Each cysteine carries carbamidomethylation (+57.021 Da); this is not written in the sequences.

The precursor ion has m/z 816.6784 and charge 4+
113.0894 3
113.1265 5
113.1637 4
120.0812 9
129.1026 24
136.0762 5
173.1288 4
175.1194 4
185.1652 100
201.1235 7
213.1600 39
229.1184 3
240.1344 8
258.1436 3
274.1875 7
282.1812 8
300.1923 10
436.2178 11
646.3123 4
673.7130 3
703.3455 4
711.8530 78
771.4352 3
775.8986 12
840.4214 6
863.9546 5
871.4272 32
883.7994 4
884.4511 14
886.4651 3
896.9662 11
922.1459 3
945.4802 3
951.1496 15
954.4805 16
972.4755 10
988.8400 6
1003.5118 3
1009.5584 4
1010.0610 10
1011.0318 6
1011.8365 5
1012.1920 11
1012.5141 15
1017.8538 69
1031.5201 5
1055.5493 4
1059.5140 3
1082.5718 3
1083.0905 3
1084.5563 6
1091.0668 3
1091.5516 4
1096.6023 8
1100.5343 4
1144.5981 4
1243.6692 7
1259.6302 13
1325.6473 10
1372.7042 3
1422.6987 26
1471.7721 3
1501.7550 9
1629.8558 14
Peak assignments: 175.12 y1, 274.19 y2, 646.31 y5, 871.43 y7, 436.22 y7^2, 972.48 y8, 1100.53 y9, 1325.65 y11, 1422.70 y12, 711.85 y12^2, 775.90 y13^2, 840.42 y14^2, 896.97 y15^2, 954.48 y16^2, 1084.56 y18^2, 883.80 y22^3, 951.15 y24^3, 988.84 y25^3, 1017.85 y26^3, 1055.55 y27^3, 213.16 b2, 300.19 b3, 771.44 b7, 1096.60 b10, 1243.67 b11, 1471.77 b13, 703.35 y12-NH3^2, 945.48 y16-H2O^2, 282.18 b3-H2O, 1009.56 b18-H2O^2, 185.17 a2, 173.13 internal IS-CO, 201.12 internal IS, 229.12 internal LD, 240.13 internal EK-H2O, 258.14 internal EK, 120.08 immonium F
Top candidate: VISLSDRPLDFLDLEKPPQQTPQNEEVR (confidence 99%)
Precursor error: +0.3 ppm | Backbone bonds with an ion: 20 of 27 | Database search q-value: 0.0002 | Source protein: Mitochondrial fission factor (MFF, A0A8V1A663) | Protein positions: 105-132 | Protein's organism: Gallus gallus

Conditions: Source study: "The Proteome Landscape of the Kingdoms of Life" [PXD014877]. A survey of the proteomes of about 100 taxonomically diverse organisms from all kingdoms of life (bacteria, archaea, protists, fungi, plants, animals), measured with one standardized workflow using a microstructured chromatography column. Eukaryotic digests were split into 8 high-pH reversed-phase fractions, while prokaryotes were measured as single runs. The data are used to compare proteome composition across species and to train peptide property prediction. Experimental condition: organism: Gallus gallus; fraction: high-pH fraction 7. Protein digestion was performed with trypsin. Acquired on Q Exactive with HCD.